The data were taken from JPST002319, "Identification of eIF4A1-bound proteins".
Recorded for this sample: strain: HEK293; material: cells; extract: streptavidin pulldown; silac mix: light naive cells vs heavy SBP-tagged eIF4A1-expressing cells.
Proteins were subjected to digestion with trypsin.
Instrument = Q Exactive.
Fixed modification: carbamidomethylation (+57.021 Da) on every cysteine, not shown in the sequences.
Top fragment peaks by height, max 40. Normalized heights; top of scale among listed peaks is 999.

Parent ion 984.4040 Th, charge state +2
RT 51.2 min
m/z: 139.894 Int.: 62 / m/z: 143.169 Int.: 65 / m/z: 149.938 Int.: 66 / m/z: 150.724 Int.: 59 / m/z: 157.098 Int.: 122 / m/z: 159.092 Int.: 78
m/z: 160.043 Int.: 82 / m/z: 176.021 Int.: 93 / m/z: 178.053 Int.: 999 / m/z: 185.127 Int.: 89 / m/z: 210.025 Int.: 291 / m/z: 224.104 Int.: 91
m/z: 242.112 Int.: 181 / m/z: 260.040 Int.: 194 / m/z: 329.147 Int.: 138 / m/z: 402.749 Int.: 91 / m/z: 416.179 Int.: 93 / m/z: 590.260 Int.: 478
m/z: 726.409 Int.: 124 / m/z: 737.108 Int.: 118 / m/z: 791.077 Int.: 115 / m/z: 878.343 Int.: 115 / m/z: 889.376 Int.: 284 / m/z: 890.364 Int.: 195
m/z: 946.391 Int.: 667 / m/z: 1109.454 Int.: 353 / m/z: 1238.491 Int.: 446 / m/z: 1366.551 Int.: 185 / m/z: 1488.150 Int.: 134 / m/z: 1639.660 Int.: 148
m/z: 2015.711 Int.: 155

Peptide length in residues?
Residues: 18.

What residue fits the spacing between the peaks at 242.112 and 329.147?
Between the peaks lies a gap of 87.035, matching serine (S), for which the residue mass is 87.032.

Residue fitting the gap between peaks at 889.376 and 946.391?
With a residue mass of 57.021, glycine (G) matches the gap of 57.015.

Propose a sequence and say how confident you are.
* SPGSSWQEYGPSDTCGSR[Label:13C(6)15N(4)], 0.99

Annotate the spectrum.
185.13 y1
590.26 y5
889.38 y8
946.39 y9
1109.45 y10
1238.49 y11
1366.55 y12
242.11 b3
329.15 b4
416.18 b5
1639.66 b15
224.10 b3-H2O
157.10 a2
159.09 Imm-W

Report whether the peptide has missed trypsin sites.
None were missed.

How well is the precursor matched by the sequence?
The calculated value is m/z 984.4068, and the resulting error is -2.9 ppm.